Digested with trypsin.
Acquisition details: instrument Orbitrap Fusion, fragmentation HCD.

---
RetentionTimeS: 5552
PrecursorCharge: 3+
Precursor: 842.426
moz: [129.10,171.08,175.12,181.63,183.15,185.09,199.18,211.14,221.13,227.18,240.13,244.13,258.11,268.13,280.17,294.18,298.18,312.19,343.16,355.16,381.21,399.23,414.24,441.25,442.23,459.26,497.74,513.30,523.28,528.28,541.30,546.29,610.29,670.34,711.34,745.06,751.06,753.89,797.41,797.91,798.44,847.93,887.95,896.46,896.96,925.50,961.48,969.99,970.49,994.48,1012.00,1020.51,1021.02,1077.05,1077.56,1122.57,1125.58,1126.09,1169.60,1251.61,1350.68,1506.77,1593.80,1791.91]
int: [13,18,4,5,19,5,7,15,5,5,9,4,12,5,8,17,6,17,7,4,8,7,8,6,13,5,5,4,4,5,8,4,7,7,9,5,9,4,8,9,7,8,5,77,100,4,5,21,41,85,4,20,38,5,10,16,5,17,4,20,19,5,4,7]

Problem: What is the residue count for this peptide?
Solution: 23 residues in total.

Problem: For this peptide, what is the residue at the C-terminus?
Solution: Arginine, R.

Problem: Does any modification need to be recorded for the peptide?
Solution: Nope.

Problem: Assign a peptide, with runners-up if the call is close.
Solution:
#1 STSPLTFPTSGVVEKPWTSYNAR (99%)

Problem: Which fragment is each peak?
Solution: 171.08 = b(2)-H2O | 175.12 = y(1) | 183.15 = PL-CO internal | 185.09 = SP internal | 211.14 = PL internal | 244.13 = SGV internal | 258.11 = b(3)-H2O | 280.17 = SPL-H2O internal | 294.18 = PLT-H2O internal | 298.18 = SPL internal | 312.19 = PLT internal | 343.16 = PTSG internal | 355.16 = b(4)-H2O | 399.23 = TSPL internal | 442.23 = PTSGV internal | 459.26 = PLTF internal | 497.74 = y(8) 2+ | 541.30 = PTSGVV internal | 610.29 = y(5) | 711.34 = y(6) | 753.89 = y(13) 2+ | 797.41 = y(14) 2+ | 797.91 = y(14) 2+ isotope | 847.93 = y(15) 2+ | 887.95 = y(16)-NH3 2+ | 896.46 = y(16) 2+ | 896.96 = y(16) 2+ isotope | 961.48 = y(17)-NH3 2+ | 969.99 = y(17) 2+ | 970.49 = y(17) 2+ isotope | 994.48 = y(8) | 1012.00 = y(18)-NH3 2+ | 1020.51 = y(18) 2+ | 1021.02 = y(18) 2+ isotope | 1077.05 = y(19) 2+ | 1077.56 = y(19) 2+ isotope | 1122.57 = y(9) | 1125.58 = y(20) 2+ | 1251.61 = y(10) | 1350.68 = y(11) | 1506.77 = y(13) | 1593.80 = y(14) | 1791.91 = y(16)